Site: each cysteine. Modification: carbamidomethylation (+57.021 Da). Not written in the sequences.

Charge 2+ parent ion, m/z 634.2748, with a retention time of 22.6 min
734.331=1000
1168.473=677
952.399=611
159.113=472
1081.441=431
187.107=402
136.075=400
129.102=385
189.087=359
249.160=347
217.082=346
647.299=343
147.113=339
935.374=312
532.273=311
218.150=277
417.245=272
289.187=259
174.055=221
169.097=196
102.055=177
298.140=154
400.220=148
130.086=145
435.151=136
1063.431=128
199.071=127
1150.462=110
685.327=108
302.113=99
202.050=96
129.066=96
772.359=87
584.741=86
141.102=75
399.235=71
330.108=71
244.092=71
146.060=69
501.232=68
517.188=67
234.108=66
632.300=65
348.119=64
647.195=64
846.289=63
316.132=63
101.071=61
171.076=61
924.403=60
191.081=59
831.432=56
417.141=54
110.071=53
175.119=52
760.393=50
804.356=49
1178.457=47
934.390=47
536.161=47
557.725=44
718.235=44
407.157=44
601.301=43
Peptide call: VSEW[Dioxidation]SDDQAAK - very likely
Formula: C52H78N14O23
Calculated mass: 1266.5364 Da
Precursor error: -1.1 ppm
Backbone bonds with an ion: 10 of 10
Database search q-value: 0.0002
Measured neutral mass: 1266.535 Da
Peak annotations: 101.071: Imm-Q, 102.055: Imm-E, 129.102: y1-H2O, 130.086: y1-NH3, 147.113: y1, 159.113: a2, 169.097: b2-H2O, 187.107: b2, 189.087: internal SE-CO, 199.071: internal SE-H2O, 217.082: internal SE, 218.150: y2, 244.092: internal DQ, 289.187: y3, 298.140: b3-H2O, 330.108: internal EW[Dioxidation]-H2O, 348.119: internal EW[Dioxidation], 399.235: y4-H2O, 400.220: y4-NH3, 417.141: internal SEW[Dioxidation]-H2O, 417.245: y4, 435.151: internal SEW[Dioxidation], 532.273: y5, 536.161: internal W[Dioxidation]SDD, 584.741: y10 2+, 647.299: y6, 734.331: y7, 934.390: y8-H2O, 935.374: y8-NH3, 952.399: y8, 1063.431: y9-H2O, 1081.441: y9, 1150.462: y10-H2O, 1168.473: y10

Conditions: Biological source: Prevotella intermedia ATCC 25611 = DSM 20706. Conditions of this sample: strain: ATCC 25611; medium: brain-heart infusion and tryptic soy broth with hemin, vitamin K and cysteine; time: 24 h growth. Enzyme used for proteolysis: trypsin. The spectra were recorded on Orbitrap Fusion Lumos.